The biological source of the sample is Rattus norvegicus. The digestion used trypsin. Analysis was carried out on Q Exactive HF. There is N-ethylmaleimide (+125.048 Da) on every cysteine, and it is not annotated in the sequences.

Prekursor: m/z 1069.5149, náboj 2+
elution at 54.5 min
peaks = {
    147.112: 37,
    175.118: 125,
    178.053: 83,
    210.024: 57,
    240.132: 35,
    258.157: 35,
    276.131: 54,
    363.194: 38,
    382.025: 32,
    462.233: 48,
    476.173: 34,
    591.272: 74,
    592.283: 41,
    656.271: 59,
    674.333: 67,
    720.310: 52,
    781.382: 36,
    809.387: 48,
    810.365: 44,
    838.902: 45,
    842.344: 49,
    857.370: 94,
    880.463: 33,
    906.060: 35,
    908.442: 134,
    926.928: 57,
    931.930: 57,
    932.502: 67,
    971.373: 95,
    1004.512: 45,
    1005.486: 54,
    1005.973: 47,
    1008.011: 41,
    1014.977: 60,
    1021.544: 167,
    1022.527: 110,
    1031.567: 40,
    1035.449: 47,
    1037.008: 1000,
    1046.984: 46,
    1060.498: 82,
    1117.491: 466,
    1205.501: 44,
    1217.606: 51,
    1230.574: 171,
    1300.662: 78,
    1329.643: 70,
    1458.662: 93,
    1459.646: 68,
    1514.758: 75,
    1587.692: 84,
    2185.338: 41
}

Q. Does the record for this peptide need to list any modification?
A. Modifications to report: none.

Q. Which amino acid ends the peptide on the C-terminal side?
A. K, that is, lysine.

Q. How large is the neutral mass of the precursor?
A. 2137.015 Da, found by subtracting 1.00728 from the m/z and multiplying the difference by 2.

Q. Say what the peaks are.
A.
ion	m/z
y1	147.112
y3	462.233
y4	591.272
y5	720.310
y6	857.370
y8	1117.491
y9	1230.574
y10	1329.643
y11	1458.662
y15²⁺	1005.486
b6	809.387
b7	908.442
b8	1021.544
b13²⁺	838.902
b14²⁺	931.930
b2-H2O	258.157
b8-NH3	1004.512
a6	781.382
precursor-H2O²⁺	1060.498
int PYHEEW	842.344

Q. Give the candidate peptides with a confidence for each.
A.
#1 KFFQEEVIPYHEEWEK: 0.99

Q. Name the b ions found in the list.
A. b6, b7, b8, b13 and b14.

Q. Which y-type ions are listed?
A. y1, y3, y4, y5, y6, y8, y9, y10, y11 and y15.